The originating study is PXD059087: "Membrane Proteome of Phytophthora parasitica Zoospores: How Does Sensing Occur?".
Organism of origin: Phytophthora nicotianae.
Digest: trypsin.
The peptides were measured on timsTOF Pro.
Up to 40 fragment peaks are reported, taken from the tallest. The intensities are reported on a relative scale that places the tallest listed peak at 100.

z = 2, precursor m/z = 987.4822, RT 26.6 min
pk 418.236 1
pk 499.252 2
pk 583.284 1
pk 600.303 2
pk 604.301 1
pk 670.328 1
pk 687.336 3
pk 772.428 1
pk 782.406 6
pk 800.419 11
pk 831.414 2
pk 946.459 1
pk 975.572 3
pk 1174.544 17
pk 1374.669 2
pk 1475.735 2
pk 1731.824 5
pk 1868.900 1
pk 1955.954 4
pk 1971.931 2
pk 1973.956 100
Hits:
1) IEAGQTSLPMDQVDAAAEK (99%)
Mods: none; Chemical formula: C82H136N22O32S; Calculated monoisotopic mass: 1972.9412 Da; Explained intensity: 93%; Bond coverage: 9 of 18; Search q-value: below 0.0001; Observed mass: 1972.950 Da
Peak annotations:
y4 418.236
b5 499.252
b6-NH3 583.284
b6 600.303
y6 604.301
b7 687.336
a8 772.428
b8-H2O 782.406
b8 800.419
y8 831.414
y9 946.459
y11 1174.544
y13 1374.669
y14 1475.735
y17 1731.824
prec 1973.956